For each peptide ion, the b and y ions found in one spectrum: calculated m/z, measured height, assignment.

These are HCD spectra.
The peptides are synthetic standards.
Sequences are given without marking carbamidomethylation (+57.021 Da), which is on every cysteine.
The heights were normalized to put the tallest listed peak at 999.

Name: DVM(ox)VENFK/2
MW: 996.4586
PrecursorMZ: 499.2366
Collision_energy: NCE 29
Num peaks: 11
147.113 227 y(1)+
215.103 106 b(2)+
294.181 999 y(2)+
362.138 88 b(3)+
392.189 65 y(6)++
408.224 56 y(3)+
441.723 20 y(7)++
461.206 11 b(4)+
537.267 110 y(4)+
636.335 197 y(5)+
783.371 283 y(6)+

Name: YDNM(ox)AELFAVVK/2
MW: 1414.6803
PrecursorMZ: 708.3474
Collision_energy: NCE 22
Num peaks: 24
147.113 249 y(1)+
246.181 421 y(2)+
279.098 198 b(2)+
345.250 195 y(3)+
393.140 201 b(3)+
416.287 283 y(4)+
512.281 41 y(9)++
540.176 314 b(4)+
563.355 287 y(5)+
569.302 999 y(10)++
611.213 170 b(5)+
626.816 176 y(11)++
676.439 240 y(6)+
740.256 105 b(6)+
805.482 438 y(7)+
853.340 84 b(7)+
876.519 628 y(8)+
1000.408 69 b(8)+
1023.554 165 y(9)+
1071.445 82 b(9)+
1137.597 144 y(10)+
1170.514 147 b(10)+
1252.624 94 y(11)+
1269.582 74 b(11)+

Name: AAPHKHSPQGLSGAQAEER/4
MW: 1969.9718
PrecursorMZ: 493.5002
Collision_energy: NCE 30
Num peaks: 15
143.081 46 b(2)+
175.119 130 y(1)+
252.624 86 y(4)++
304.162 265 y(2)+
316.654 82 y(5)++
433.204 427 y(3)+
447.234 32 b(14)+++
504.241 999 y(4)+
506.260 118 b(10)++
562.802 86 b(11)++
606.318 149 b(12)++
632.300 246 y(5)+
634.828 981 b(13)++
670.347 879 b(14)++
734.376 127 b(15)++

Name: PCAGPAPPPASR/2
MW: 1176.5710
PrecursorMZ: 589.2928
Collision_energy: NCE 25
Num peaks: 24
175.119 29 y(1)+
258.091 618 b(2)+
262.151 21 y(2)+
312.677 32 y(6)++
329.128 424 b(3)+
333.188 6 y(3)+
386.149 412 b(4)+
396.722 29 y(8)++
425.233 34 y(9)++
430.241 44 y(4)+
483.202 29 b(5)+
527.294 111 y(5)+
540.766 223 y(11)++
554.239 536 b(6)+
624.346 999 y(6)+
651.292 64 b(7)+
695.383 60 y(7)+
748.345 28 b(8)+
792.436 666 y(8)+
849.458 583 y(9)+
916.435 14 b(10)+
920.495 736 y(10)+
1003.467 20 b(11)+
1080.526 67 y(11)+

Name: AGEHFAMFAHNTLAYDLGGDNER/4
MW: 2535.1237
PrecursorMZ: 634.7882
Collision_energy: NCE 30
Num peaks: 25
129.066 9 b(2)+
175.119 72 y(1)+
267.119 14 y(4)++
295.630 14 y(5)++
324.141 26 y(6)++
367.164 16 b(10)+++
380.683 58 y(7)++
395.167 66 b(4)+
418.204 146 y(3)+
533.231 88 y(4)+
542.236 77 b(5)+
550.243 20 b(10)++
590.253 293 y(5)+
607.264 72 b(11)++
613.273 26 b(6)+
647.274 999 y(6)+
657.788 320 b(12)++
714.330 195 b(13)++
744.313 26 b(7)+
749.848 450 b(14)++
760.348 149 y(20)+++
760.358 149 y(7)+
875.385 79 y(8)+
888.894 374 b(16)++
962.419 20 b(9)+